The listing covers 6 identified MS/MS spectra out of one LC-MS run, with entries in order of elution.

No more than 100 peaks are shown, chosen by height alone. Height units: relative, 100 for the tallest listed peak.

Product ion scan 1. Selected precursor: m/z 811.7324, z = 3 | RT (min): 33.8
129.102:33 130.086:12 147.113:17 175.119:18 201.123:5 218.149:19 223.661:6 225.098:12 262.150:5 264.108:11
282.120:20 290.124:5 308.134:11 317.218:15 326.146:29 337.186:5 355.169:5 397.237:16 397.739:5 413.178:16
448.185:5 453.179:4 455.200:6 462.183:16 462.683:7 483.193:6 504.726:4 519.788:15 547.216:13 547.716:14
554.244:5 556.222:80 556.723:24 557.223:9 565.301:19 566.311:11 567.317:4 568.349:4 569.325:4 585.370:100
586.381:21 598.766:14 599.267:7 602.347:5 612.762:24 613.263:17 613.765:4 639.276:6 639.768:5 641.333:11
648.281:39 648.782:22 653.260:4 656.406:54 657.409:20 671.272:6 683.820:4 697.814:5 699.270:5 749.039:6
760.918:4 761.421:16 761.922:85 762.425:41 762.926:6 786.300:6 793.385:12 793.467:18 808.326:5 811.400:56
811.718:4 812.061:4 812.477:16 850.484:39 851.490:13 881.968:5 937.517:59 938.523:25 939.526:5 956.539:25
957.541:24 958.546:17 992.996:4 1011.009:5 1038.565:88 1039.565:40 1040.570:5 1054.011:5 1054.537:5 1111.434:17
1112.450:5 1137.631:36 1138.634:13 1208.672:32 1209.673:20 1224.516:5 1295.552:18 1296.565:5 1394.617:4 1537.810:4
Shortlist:
  STHSGSNHSTDIAVTSGHAPLLSR via the M+1 peak [high]
Intensity explained: 67%
Neutral mass: 2432.175 Da (M+1 peak)
Explained peaks:
585.370 y5
1038.565 y10
556.222 b11^2+
937.517 y9
811.400 precursor^3+
656.406 y6
1039.565 y10 13C
850.484 y8
648.281 b13^2+
1137.631 y11
1208.672 y12
326.146 b3
938.523 y9 13C
612.762 b12^2+
556.723 b11^2+ 13C
648.782 b13^2+ 13C
657.409 y6 13C
282.120 internal HSG
1209.673 y12 13C
1295.552 b13
793.467 y7
175.119 y1
1111.434 b11
613.263 b12^2+ 13C
413.178 b4
397.237 y7^2+
519.788 y10^2+
547.716 b11-NH3^2+
547.216 b11-H2O^2+
851.490 y8 13C
1138.634 y11 13C
225.098 internal HS
264.108 internal HSG-H2O
308.134 b3-H2O
557.223 b11^2+ 13C2
671.272 b7
639.276 b13-H2O^2+
1040.570 y10 13C2
697.814 b14^2+
1296.565 b13 13C
1054.011 y21^2+
262.150 y2
448.185 b9^2+
639.768 b13-NH3^2+
939.526 y9 13C2
201.123 internal VT
1224.516 b12
397.739 y7^2+ 13C
808.326 b8
569.325 y11^2+
1394.617 b14
1537.810 y15
613.765 b12^2+ 13C2
568.349 y5-NH3
653.260 b7-H2O

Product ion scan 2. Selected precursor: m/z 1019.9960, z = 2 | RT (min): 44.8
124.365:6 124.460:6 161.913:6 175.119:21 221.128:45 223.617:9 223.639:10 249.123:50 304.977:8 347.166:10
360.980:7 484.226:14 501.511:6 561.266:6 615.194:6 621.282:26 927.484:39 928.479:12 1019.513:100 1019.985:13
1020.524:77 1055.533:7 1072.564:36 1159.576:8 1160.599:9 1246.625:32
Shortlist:
  TFVN(+0.98)GSSVSSPIQLHHGDR [fairly high]
Intensity explained: 42%
Neutral mass: 2037.977 Da
Explained peaks:
249.123 b2
221.128 a2
1072.564 y9
1246.625 y11
621.282 y5
175.119 y1
484.226 y4
347.166 y3
1055.533 y9-NH3

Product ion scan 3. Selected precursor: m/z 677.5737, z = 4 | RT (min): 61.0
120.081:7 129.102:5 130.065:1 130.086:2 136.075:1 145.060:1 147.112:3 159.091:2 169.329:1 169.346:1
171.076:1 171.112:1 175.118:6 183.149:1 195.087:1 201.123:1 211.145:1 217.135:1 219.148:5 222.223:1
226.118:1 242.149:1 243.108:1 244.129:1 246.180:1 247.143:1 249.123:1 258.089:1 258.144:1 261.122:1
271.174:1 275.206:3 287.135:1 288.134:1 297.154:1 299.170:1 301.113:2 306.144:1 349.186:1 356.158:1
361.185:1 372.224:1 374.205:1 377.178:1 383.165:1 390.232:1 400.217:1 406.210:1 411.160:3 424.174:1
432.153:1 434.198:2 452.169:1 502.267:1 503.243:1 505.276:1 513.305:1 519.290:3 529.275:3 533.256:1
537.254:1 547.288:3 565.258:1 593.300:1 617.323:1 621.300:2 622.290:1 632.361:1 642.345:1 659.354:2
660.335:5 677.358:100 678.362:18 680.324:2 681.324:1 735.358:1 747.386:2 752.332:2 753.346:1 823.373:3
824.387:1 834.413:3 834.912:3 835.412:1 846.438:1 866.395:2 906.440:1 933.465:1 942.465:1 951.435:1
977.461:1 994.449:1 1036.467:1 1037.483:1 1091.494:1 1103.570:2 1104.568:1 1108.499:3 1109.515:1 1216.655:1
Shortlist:
  TDGHPIMAAGSPC(+57.02)GHIGLWDLEDKK via the M+2 peak [high]
Intensity explained: 19%
Neutral mass: 2706.266 Da (M+2 peak)
Explained peaks:
129.102 y1-H2O
834.912 y14^2+ 13C
147.112 y1
275.206 y2
823.373 b8
411.160 b4
834.413 y14^2+
621.300 b6
1103.570 y9
752.332 b7
130.086 y1-NH3
159.091 immonium W
747.386 y6
452.169 internal PC(+57.02)GH
383.165 a4
1104.568 y9 13C
933.465 y7
632.361 y5
565.258 internal PC(+57.02)GHI
951.435 b10
390.232 y3
835.412 y14^2+ 13C2
906.440 y16^2+
593.300 a6
287.135 internal AAGS
1216.655 y10
372.224 y3-H2O

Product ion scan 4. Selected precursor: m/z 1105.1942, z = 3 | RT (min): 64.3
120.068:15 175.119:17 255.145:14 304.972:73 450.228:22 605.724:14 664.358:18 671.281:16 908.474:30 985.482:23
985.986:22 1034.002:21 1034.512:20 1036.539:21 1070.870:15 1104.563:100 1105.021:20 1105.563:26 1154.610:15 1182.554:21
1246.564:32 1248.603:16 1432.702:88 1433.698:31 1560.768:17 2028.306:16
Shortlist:
  DKESLDPSNLM(+15.99)PPPNQTPSPDQPFTLSTSR via the M+1 peak [fairly high]
Intensity explained: 55%
Neutral mass: 3312.561 Da (M+1 peak)
Explained peaks:
1432.702 y13
1246.564 b11
1433.698 y13 13C
908.474 y8
985.482 y18^2+
450.228 y4
985.986 y18^2+ 13C
1036.539 y9
1034.002 y19^2+
1182.554 b11-CH4SO
1034.512 y19^2+ 13C
664.358 y6
175.119 y1
671.281 b6-NH3
1248.603 y11

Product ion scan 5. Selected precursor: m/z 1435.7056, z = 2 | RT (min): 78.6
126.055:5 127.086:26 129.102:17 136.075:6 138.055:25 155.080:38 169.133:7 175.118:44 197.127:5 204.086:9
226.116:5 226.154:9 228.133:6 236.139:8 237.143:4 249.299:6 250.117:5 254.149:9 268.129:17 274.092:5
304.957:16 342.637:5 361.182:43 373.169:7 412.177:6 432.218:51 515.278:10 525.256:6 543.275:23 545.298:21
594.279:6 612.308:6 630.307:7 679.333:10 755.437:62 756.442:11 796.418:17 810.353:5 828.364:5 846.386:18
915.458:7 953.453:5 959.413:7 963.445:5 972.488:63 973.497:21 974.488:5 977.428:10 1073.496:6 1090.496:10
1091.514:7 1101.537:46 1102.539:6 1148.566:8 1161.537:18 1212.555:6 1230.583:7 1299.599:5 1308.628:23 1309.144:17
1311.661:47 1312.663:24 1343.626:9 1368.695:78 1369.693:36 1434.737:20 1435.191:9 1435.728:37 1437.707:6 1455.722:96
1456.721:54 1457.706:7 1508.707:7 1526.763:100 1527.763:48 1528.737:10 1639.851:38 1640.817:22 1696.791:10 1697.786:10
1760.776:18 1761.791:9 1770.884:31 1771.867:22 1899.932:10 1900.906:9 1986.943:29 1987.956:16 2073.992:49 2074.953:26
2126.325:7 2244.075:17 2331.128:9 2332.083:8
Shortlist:
  GPVPSTSGLSSEMLASGPIEGC(+57.02)PLLAGER via the M+1 peak [high]
Intensity explained: 70%
Neutral mass: 2869.397 Da (M+1 peak)
Explained peaks:
1526.763 y15
1455.722 y14
1368.695 y13
972.488 y9
755.437 y7
1456.721 y14 13C
432.218 y4
2073.992 y20
1527.763 y15 13C
1311.661 y12
1101.537 y10
175.118 y1
361.182 y3
155.080 b2
1639.851 y16
1369.693 y13 13C
1770.884 y17
1986.943 y19
127.086 a2
1312.663 y12 13C
543.275 internal PSTSGL
1308.628 y26^2+
973.497 y9 13C
545.298 y5
796.418 b9
2244.075 y22
1987.956 y19 13C
756.442 y7 13C
1899.932 y18
254.149 b3
1343.626 b14
2331.128 y23
226.154 a3
236.139 b3-H2O
169.133 internal PV-CO
373.169 internal PSTS
1230.583 b13
915.458 y8
1102.539 y10 13C
1212.555 b13-H2O
1437.707 y14-H2O
197.127 internal PV

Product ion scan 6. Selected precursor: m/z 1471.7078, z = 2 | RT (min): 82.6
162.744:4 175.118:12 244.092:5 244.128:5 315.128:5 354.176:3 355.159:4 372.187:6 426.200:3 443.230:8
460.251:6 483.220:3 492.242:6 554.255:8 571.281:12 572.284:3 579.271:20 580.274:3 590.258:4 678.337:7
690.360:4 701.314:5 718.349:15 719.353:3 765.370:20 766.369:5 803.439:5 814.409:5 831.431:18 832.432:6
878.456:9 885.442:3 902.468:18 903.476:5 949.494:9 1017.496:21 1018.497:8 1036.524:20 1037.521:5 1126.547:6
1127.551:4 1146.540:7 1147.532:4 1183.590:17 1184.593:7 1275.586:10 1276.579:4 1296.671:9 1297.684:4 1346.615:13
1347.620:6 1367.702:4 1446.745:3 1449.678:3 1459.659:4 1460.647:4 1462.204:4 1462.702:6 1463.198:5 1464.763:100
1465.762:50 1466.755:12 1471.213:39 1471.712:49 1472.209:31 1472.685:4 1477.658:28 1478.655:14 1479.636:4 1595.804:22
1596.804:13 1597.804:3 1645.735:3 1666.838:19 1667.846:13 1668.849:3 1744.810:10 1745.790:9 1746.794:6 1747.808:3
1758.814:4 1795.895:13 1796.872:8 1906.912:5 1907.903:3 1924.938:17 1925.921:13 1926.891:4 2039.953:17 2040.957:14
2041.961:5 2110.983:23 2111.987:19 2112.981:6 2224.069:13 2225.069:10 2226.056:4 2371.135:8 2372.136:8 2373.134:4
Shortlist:
  KDQAQFLADEEAMPALFSALSVSSTER via the M+1 peak [high]
Intensity explained: 90%
Neutral mass: 2941.401 Da (M+1 peak)
Explained peaks:
1464.763 y14
1465.762 y14 13C
1471.712 precursor^2+ 13C
1471.213 precursor^2+
1472.209 precursor^2+ 13C2
1477.658 b13
2110.983 y20
1595.804 y15
1017.496 b9
579.271 y5
765.370 y7
1036.524 y10
2111.987 y20 13C
1666.838 y16
831.431 b7
902.468 b8
1924.938 y18
1183.590 y11
2039.953 y19
718.349 b6
2040.957 y19 13C
1478.655 b13 13C
1596.804 y15 13C
1667.846 y16 13C
2224.069 y21
1346.615 b12
1795.895 y17
175.118 y1
571.281 b5
1466.755 y14 13C2
2225.069 y21 13C
1275.586 b11
878.456 y8
1296.671 y12
949.494 y9
2371.135 y22
1018.497 b9 13C
2372.136 y22 13C
554.255 b5-NH3
1184.593 y11 13C
1146.540 b10
678.337 y6
2112.981 y20 13C2
492.242 y4
1462.702 precursor-H2O^2+ 13C
1347.620 b12 13C
372.187 b3
832.432 b7 13C
460.251 internal AQFL
1037.521 y10 13C
1463.198 precursor-H2O^2+ 13C2
803.439 a7
1906.912 y18-H2O
903.476 b8 13C
244.128 b2
814.409 b7-NH3
315.128 internal DQA
2041.961 y19 13C2
244.092 internal DQ
766.369 y7 13C
1462.204 precursor-H2O^2+
355.159 b3-NH3
2373.134 y22 13C2
1367.702 y13
1276.579 b11 13C
2226.056 y21 13C2
1758.814 b16
1459.659 b13-H2O
1297.684 y12 13C
1645.735 b15
1668.849 y16 13C2
885.442 b8-NH3
719.353 b6 13C
580.274 y5 13C
1446.745 y14-H2O
1597.804 y15 13C2
1907.903 y18-H2O 13C
354.176 b3-H2O
426.200 b4-NH3
572.284 b5 13C

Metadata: The origin of the sample is Mus musculus. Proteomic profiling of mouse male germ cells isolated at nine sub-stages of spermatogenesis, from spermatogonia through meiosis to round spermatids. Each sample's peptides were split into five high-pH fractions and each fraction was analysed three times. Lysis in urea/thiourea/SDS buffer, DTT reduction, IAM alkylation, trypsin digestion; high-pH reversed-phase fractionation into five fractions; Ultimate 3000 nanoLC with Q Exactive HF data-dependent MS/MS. Sample details: material: male germ cells; fraction: fraction 3. The enzyme used for digestion was trypsin. How were the spectra acquired? On Q Exactive HF, using HCD.